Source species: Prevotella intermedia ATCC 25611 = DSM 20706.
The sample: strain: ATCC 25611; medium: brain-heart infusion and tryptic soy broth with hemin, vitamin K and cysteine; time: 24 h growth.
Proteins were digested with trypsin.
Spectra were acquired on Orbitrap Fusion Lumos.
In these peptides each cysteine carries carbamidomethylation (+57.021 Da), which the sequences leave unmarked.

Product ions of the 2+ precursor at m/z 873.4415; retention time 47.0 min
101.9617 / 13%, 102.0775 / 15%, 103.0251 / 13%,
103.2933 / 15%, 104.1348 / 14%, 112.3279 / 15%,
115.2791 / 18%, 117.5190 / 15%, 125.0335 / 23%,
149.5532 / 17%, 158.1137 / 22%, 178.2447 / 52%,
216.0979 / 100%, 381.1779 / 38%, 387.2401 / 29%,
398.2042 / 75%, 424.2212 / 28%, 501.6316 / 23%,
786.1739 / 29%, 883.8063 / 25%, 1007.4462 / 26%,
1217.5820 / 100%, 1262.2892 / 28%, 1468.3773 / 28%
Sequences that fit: {"TNLSIPIGFSYEYNK": 0.90}
Mods: none
Error: +0.7 ppm
Explained intensity: 43%
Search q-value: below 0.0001
Order not shown by the fragments: T1-N2, L3-I5, P6-I7, G8-E12, Y13-K15
Annotation: 424.2212 [y_3+], 1007.4462 [y_8+], 1217.5820 [y_10+], 216.0979 [b_2+], 398.2042 [b_4-H2O+]